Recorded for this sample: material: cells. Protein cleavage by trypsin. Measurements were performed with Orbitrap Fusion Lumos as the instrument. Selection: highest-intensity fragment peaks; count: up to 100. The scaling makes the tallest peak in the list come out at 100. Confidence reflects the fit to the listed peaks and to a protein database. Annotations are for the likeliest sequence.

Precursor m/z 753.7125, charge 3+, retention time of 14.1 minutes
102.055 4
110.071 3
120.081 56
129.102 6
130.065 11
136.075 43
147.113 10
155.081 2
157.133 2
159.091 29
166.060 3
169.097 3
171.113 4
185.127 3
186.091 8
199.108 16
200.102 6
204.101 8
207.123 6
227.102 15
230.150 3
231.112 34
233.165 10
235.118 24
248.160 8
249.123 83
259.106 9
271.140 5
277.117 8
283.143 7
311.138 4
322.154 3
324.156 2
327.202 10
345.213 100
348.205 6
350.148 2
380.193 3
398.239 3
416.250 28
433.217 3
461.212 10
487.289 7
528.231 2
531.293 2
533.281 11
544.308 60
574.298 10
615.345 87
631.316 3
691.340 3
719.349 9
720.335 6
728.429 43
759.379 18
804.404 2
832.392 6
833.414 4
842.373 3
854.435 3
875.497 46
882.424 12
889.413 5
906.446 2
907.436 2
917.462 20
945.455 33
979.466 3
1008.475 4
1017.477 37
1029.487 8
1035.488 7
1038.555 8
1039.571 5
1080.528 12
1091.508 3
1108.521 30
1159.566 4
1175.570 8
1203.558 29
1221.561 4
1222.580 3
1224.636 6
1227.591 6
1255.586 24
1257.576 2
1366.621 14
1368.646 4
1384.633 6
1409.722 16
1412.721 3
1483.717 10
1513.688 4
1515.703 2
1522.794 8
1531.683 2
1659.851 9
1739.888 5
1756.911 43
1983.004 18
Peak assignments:
| m/z | ion |
|---|---|
| 102.055 | a1+ |
| 110.071 | imm(H) |
| 120.081 | imm(F) |
| 129.102 | y1-H2O+ |
| 136.075 | imm(Y) |
| 147.113 | y1+ |
| 157.133 | IA-CO internal |
| 159.091 | imm(W) |
| 169.097 | AP internal |
| 171.113 | LG internal |
| 185.127 | IA internal |
| 199.108 | PT internal |
| 200.102 | AGA internal |
| 207.123 | PH-CO internal |
| 227.102 | PE internal |
| 230.150 | y2-H2O+ |
| 235.118 | PH internal |
| 248.160 | y2+ |
| 249.123 | a2+ |
| 259.106 | b2-H2O+ |
| 271.140 | AGAA internal |
| 277.117 | b2+ |
| 283.143 | YF-CO internal |
| 311.138 | YF internal |
| 322.154 | WY-CO internal |
| 324.156 | PEP internal |
| 327.202 | y3-H2O+ |
| 345.213 | y3+ |
| 348.205 | PHL internal |
| 350.148 | WY internal |
| 398.239 | y4-H2O+ |
| 416.250 | y4+ |
| 461.212 | PEPH internal |
| 487.289 | y5+ |
| 533.281 | PHLGQ internal |
| 544.308 | y6+ |
| 574.298 | PEPHL internal |
| 615.345 | y7+ |
| 631.316 | PEPHLG internal |
| 728.429 | y8+ |
| 832.392 | b7-H2O+ |
| 875.497 | y9+ |
| 889.413 | b8-H2O+ |
| 907.436 | b8+ |
| 1017.477 | b9-H2O+ |
| 1035.488 | b9+ |
| 1038.555 | y10+ |
| 1203.558 | b10-H2O+ |
| 1221.561 | b10+ |
| 1224.636 | y11+ |
| 1366.621 | b11-H2O+ |
| 1384.633 | b11+ |
| 1409.722 | y13+ |
| 1513.688 | b12-H2O+ |
| 1522.794 | y14+ |
| 1531.683 | b12+ |
| 1659.851 | y15+ |
| 1739.888 | y16-NH3+ |
| 1756.911 | y16+ |
| 1983.004 | y18+ |
Match: EFPEPHLGQWYFIAGAAPTK
Conf.: 99%
Could also be: none
Modifications: none | Chemical formula: C109H151N25O28 | Precursor error: -0.2 ppm | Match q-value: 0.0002 | Observed mass: 2258.116 Da